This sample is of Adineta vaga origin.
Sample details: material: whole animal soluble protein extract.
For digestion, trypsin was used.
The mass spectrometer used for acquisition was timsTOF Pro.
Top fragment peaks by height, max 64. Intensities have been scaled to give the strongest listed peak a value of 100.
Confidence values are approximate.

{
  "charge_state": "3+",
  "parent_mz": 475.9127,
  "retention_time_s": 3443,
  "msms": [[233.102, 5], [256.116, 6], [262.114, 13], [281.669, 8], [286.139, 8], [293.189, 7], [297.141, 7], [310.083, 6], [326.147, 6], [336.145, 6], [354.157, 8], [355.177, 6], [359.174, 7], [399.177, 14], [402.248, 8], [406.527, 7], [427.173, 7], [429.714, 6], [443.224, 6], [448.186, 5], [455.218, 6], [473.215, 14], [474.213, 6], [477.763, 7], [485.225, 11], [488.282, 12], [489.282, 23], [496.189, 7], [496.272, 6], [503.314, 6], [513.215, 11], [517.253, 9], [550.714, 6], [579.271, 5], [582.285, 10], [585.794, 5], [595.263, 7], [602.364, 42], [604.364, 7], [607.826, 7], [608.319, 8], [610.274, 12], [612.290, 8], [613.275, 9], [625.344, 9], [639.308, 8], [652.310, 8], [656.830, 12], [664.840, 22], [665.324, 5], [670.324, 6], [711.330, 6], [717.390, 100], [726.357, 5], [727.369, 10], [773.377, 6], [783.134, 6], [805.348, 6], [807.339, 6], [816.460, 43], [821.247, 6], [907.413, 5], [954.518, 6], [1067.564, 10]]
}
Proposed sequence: PNFNHVDLSNLR
How sure: 0.99
Lower-ranked matches: none in contention
Elemental formula: C62H96N20O19
Matched intensity: 48%
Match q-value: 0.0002
Termini: one end was not made by the enzyme
Residues whose order the peaks leave open: N10-R12
Marked peaks:
ion	m/z
b_6^2	355.18
b_3	359.17
internal FNH	399.18
y_3	402.25
b_4	473.22
y_4	489.28
a_5	582.29
y_5	602.36
y_10^2	607.83
b_5	610.27
y_11^2	664.84
y_6	717.39
b_7-NH3	807.34
y_7	816.46
y_9	1067.56